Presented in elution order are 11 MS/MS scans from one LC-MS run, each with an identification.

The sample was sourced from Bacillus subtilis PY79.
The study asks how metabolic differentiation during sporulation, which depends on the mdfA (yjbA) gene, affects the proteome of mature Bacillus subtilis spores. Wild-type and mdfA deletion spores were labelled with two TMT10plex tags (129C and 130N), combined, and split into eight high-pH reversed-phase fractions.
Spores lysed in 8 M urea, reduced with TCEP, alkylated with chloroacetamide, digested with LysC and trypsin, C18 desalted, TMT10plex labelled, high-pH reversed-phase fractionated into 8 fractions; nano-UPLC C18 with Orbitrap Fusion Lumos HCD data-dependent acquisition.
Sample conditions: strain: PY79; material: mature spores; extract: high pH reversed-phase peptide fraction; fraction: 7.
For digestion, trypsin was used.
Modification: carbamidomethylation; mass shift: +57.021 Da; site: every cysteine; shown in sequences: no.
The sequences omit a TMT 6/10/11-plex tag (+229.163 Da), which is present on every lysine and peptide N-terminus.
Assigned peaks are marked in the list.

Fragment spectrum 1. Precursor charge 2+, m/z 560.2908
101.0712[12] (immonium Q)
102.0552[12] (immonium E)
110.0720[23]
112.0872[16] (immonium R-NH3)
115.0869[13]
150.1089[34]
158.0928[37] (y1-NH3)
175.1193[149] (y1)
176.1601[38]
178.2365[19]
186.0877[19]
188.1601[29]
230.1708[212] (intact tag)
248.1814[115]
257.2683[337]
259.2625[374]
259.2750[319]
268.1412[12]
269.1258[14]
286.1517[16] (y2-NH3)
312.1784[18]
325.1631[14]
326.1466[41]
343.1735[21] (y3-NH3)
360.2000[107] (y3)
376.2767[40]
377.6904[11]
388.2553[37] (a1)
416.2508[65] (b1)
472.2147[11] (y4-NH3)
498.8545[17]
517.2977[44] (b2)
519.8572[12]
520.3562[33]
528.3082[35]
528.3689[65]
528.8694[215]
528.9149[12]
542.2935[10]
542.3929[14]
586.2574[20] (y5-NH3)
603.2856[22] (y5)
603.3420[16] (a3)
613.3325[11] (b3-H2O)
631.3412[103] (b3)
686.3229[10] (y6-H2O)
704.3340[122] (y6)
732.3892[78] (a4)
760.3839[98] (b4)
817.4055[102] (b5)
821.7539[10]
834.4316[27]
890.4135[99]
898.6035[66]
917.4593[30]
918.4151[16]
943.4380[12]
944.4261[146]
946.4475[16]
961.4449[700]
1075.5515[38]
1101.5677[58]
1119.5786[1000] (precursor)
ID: WTNEGQR
P(correct): 0.99
Modified residues: only the fixed ones
Protein: Spore coat protein SA (cotSA, P46915)

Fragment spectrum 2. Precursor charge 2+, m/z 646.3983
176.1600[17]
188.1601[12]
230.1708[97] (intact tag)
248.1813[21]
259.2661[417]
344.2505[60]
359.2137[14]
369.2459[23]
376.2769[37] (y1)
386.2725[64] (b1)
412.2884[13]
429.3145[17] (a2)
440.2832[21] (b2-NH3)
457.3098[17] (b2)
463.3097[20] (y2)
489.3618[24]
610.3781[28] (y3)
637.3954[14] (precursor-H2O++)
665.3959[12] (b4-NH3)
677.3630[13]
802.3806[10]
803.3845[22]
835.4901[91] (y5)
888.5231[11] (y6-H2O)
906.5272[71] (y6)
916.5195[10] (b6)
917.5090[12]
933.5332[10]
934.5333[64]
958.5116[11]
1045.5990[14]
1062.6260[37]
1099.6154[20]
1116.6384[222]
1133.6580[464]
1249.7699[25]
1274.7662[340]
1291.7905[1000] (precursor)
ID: RAPQFSK
P(correct): 0.90
Modified residues: only the fixed ones
Protein: Small ribosomal subunit protein uS9 (rpsI, P21470)

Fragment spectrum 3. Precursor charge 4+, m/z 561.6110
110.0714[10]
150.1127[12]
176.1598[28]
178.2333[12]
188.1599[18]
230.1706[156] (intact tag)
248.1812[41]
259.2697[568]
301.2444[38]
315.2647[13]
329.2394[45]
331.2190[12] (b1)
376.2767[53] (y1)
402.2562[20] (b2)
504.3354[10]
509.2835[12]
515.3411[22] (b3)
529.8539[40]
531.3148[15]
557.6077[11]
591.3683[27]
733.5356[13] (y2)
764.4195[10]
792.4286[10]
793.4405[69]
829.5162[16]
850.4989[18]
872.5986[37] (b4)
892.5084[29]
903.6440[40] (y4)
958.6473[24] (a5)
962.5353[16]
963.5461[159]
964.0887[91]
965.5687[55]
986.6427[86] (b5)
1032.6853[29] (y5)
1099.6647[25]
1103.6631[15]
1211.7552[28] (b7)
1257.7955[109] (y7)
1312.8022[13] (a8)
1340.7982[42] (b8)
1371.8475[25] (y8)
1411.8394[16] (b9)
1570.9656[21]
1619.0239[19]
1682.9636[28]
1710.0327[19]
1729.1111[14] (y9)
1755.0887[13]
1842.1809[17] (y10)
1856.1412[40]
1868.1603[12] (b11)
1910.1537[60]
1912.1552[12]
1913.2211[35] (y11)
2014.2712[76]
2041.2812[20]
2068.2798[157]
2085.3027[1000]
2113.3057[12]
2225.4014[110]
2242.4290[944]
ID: TAIKNPQEAVKK
P(correct): 0.90
Modified residues: only the fixed ones
Protein: Ribose import ATP-binding protein RbsA (rbsA, P36947)

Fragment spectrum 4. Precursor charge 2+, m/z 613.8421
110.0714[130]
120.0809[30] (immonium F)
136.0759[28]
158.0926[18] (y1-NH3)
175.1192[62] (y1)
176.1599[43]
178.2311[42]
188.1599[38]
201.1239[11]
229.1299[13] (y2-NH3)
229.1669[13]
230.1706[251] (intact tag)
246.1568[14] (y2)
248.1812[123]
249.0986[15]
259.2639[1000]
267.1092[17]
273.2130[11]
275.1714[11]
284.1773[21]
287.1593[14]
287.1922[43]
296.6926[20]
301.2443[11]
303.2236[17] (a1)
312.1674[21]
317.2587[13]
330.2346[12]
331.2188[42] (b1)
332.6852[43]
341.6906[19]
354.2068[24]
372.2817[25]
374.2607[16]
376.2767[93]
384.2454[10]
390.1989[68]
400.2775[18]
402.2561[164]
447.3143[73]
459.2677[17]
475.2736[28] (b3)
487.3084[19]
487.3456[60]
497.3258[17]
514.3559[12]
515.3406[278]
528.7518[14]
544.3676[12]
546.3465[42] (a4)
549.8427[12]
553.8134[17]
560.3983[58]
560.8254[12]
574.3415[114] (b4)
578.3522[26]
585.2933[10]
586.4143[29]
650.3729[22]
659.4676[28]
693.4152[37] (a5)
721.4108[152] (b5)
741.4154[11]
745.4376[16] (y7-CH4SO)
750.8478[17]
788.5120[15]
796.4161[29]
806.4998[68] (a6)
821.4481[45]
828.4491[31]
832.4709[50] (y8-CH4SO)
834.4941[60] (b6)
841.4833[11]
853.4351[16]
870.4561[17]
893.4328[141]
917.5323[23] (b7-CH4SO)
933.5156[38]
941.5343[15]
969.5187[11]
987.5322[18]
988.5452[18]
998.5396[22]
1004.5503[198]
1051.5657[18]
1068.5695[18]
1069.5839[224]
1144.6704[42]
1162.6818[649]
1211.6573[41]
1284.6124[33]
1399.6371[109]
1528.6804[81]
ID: TSGVFIM[+15.9949]AR
P(correct): 0.90
Modified residues: oxidation on M7
Protein: Phosphate acetyltransferase (pta, P39646)

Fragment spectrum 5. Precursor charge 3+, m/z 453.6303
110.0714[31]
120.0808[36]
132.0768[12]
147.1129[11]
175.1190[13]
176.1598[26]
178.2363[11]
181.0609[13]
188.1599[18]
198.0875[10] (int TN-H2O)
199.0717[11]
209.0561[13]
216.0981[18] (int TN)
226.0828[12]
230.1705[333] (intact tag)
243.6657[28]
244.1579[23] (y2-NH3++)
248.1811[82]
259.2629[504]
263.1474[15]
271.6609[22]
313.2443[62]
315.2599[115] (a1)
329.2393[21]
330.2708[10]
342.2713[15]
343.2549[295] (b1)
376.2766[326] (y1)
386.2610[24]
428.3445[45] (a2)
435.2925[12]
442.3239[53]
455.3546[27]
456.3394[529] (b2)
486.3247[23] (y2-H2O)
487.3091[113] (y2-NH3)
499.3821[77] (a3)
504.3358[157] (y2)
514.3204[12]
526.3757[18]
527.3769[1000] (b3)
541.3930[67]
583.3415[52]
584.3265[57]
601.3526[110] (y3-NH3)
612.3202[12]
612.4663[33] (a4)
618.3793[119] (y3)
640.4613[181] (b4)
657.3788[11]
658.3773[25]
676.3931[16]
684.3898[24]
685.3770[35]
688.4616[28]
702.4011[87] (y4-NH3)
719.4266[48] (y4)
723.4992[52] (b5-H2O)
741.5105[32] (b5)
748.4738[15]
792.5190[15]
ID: IIAITNQK
P(correct): 0.99
Modified residues: only the fixed ones
Protein: Sporulation initiation inhibitor protein Soj (soj, P37522)

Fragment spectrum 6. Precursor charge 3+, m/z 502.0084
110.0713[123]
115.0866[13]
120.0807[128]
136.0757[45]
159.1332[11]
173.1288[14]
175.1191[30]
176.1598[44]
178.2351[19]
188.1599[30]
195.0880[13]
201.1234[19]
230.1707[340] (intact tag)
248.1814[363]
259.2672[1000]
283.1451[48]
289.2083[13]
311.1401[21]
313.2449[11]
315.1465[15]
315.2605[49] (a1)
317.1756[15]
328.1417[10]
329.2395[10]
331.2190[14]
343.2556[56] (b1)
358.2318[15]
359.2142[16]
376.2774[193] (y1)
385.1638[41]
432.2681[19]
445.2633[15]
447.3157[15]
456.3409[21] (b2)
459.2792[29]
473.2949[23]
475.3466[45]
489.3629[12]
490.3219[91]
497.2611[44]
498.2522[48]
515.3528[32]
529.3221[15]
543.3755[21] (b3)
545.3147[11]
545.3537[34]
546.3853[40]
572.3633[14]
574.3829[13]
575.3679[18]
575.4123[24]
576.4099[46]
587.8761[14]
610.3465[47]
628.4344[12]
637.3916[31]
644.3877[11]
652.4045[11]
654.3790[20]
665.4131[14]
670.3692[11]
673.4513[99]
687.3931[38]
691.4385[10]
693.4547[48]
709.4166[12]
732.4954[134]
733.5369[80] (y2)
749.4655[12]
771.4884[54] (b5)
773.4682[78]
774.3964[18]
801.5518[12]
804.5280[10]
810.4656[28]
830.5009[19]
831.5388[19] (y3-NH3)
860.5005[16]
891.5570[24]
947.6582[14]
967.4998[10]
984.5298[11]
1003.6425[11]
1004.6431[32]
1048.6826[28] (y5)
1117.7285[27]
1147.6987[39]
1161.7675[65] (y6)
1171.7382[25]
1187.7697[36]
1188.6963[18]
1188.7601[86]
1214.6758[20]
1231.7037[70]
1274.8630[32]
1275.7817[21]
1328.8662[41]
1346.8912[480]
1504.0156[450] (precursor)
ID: LLSLDKK
P(correct): 0.90
Modified residues: only the fixed ones
Protein: Ribosomal large subunit pseudouridine synthase B (rluB, P35159)

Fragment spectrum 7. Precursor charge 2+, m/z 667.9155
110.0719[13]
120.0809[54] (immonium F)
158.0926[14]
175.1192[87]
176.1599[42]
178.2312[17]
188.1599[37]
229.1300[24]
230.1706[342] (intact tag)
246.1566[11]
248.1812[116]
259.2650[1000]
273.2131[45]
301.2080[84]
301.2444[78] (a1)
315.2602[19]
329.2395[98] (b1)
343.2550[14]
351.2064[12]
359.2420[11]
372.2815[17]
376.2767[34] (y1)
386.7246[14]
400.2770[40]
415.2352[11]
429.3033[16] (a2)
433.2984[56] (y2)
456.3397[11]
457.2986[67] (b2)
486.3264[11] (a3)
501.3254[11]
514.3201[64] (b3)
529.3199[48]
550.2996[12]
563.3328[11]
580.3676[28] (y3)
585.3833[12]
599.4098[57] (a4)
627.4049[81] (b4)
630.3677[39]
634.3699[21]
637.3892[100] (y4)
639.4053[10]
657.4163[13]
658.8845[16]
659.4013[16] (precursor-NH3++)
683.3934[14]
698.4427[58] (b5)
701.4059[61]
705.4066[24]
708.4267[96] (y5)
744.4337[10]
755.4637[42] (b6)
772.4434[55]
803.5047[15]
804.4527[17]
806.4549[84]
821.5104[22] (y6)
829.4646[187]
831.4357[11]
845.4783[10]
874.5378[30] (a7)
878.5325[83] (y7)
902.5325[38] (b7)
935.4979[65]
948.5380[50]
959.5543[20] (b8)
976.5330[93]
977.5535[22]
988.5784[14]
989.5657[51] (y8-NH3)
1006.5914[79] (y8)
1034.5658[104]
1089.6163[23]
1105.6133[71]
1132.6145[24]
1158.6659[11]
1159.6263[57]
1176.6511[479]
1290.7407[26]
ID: VQGLAGFGK
P(correct): 0.99
Modified residues: only the fixed ones
Protein: DNA polymerase/3'-5' exonuclease PolX (polX, P94544)

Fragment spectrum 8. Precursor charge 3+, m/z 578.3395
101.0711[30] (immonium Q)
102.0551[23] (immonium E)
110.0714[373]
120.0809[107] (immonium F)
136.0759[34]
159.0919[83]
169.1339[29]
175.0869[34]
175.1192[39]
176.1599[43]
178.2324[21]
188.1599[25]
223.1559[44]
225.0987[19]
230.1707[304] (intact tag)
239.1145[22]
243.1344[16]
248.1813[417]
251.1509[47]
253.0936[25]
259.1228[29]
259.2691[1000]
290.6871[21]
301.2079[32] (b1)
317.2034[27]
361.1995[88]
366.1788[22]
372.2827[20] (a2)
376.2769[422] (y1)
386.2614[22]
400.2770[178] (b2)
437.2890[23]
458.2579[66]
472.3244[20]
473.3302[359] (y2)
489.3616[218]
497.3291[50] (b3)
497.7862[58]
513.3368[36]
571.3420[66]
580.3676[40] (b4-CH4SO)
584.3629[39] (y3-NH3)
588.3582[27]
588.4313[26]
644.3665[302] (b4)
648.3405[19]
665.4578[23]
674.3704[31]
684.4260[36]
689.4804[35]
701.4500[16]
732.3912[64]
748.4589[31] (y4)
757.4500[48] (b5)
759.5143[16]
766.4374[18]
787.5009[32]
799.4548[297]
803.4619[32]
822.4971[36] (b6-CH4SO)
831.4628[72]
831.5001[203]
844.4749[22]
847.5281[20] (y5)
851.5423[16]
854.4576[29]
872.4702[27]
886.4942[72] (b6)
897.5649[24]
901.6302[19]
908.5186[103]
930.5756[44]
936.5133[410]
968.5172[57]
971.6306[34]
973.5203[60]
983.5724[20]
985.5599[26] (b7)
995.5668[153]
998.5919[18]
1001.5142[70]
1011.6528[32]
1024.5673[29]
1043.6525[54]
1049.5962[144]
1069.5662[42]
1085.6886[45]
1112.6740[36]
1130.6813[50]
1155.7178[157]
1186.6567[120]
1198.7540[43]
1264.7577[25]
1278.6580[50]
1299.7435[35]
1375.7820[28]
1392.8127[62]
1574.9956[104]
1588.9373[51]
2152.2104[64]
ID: AVPM[+15.9949]IEVFQPK
P(correct): 0.99
Modified residues: oxidation on M4
Protein: 1-deoxy-D-xylulose 5-phosphate reductoisomerase (dxr, O31753)

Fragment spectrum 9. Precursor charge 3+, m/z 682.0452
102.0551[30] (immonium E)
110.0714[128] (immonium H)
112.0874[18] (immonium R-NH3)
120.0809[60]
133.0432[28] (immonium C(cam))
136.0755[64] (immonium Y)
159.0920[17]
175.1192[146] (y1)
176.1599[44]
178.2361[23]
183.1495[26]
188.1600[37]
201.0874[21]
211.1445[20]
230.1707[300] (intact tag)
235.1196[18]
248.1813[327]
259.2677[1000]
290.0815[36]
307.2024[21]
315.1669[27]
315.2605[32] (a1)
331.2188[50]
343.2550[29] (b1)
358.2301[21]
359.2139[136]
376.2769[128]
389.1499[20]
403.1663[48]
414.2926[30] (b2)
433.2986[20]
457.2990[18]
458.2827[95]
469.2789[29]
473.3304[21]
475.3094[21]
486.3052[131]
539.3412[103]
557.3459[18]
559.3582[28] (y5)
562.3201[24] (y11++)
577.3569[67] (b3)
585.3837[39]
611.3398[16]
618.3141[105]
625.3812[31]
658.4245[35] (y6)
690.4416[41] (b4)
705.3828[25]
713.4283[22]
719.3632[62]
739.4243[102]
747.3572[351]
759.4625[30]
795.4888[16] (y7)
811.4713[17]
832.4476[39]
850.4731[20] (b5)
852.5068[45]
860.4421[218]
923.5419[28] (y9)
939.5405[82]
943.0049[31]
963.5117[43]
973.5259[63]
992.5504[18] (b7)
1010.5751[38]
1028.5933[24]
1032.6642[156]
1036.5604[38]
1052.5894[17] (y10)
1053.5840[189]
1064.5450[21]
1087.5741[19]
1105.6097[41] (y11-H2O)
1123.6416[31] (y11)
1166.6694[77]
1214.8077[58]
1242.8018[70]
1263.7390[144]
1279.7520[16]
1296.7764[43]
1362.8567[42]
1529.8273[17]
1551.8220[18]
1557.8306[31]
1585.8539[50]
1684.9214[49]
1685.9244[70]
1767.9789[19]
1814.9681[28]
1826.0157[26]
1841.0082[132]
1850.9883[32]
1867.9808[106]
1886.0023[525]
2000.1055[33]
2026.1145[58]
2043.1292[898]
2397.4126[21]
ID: IAYLCAAEGAHVLLSAR
P(correct): 0.90
Modified residues: only the fixed ones
Protein: Uncharacterized oxidoreductase YqjQ (yqjQ, P54554)
Apparently also in the isolation window: EVCELLNSLNRPLTR (3+), giving 458.2827: b2 | 486.3052: y4 | 618.3141: b3 | 747.3572: b4 | 860.4421: b5 | 973.5259: b6 | 1087.5741: b7 | 1296.7764: y11 | 1557.8306: b11 | 1585.8539: y13 | 1684.9214: y14 | 1767.9789: b13

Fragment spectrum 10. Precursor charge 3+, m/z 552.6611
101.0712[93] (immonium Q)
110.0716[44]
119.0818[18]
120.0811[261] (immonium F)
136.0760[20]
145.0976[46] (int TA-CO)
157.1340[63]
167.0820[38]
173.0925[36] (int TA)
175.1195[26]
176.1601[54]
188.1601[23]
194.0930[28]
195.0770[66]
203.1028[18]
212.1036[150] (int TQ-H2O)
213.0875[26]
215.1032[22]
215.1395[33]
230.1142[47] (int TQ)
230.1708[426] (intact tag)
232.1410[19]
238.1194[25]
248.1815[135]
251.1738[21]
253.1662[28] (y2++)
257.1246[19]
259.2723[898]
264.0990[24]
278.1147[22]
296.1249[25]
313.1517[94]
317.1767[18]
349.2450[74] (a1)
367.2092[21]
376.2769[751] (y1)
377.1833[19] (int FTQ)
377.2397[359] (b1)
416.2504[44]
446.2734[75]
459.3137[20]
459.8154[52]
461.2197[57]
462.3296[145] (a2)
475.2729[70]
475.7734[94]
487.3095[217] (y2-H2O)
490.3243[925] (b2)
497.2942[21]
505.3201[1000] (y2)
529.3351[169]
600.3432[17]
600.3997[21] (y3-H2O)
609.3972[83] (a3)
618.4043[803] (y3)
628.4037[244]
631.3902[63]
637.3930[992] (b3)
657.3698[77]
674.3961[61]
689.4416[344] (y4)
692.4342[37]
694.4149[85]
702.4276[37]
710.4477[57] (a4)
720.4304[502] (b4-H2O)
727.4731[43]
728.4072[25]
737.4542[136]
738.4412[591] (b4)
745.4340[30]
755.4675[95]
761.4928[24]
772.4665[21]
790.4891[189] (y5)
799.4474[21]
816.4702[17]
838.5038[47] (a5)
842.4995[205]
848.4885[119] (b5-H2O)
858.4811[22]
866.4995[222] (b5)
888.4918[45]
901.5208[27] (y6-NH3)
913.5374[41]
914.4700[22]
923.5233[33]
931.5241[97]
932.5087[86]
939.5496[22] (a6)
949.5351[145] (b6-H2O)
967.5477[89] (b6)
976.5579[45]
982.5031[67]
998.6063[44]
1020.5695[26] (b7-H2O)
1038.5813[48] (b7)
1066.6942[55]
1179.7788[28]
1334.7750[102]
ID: FIFTQTALEK
P(correct): 0.99
Modified residues: only the fixed ones
Protein: UDP-N-acetylmuramate--L-alanine ligase (murC, P40778)

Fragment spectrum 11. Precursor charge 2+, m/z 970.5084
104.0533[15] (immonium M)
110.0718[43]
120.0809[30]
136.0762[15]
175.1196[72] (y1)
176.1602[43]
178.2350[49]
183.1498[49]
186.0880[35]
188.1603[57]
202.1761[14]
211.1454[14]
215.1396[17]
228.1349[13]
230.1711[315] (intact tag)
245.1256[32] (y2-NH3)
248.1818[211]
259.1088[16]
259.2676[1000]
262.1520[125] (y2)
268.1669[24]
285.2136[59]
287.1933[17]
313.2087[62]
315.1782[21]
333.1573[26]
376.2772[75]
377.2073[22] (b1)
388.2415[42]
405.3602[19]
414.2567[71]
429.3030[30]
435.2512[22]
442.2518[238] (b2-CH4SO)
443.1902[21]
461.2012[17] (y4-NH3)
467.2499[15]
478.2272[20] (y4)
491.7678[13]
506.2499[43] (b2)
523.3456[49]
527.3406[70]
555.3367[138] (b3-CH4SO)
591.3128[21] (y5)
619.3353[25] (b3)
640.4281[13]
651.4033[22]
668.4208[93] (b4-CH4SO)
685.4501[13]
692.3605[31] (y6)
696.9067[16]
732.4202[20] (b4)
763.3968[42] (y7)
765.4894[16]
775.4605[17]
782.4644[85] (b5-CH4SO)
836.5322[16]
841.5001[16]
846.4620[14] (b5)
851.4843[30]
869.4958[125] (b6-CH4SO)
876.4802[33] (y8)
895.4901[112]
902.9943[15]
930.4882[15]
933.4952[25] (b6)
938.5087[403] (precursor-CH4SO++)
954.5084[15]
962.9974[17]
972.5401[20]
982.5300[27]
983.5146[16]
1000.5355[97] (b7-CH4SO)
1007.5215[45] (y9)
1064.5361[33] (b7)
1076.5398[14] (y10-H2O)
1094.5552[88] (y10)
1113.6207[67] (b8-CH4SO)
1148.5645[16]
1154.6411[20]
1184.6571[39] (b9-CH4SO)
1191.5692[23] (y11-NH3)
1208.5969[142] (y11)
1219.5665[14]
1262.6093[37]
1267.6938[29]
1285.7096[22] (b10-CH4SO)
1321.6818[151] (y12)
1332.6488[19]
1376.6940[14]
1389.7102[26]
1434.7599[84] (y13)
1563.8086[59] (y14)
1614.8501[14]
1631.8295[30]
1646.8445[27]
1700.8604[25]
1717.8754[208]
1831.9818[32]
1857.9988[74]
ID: M[+15.9949]EILNSMLATLSESR
P(correct): 0.99
Modified residues: oxidation on M1
Protein: Polyribonucleotide nucleotidyltransferase (pnp, P50849)